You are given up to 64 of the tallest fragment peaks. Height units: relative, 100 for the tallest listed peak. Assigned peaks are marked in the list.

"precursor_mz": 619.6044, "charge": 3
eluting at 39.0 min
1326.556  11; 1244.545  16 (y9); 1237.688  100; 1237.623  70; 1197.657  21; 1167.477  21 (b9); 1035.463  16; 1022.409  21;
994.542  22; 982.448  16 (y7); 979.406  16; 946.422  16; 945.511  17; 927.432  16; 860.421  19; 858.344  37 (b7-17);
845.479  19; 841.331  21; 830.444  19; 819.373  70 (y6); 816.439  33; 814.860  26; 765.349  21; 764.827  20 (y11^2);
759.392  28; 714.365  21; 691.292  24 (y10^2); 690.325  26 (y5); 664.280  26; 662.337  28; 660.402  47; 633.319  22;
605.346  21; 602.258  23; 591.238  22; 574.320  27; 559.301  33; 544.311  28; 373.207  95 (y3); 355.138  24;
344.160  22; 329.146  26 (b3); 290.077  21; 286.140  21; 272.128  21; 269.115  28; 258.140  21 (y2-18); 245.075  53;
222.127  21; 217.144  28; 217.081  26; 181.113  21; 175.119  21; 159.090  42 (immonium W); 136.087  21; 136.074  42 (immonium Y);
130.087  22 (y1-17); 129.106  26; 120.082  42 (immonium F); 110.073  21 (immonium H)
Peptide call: NDVFHDFYEMWPEK, 99%
Mods: none
Elemental formula: C87H113N19O25S
Mass error: +2.0 ppm
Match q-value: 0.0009
Stretches of unproven order: N1-V3, D6-F7, M10-W11, P12-K14

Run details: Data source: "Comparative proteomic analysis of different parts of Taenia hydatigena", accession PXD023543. Source organism: Taenia hydatigena. The digestion used trypsin. The data come from TripleTOF 5600.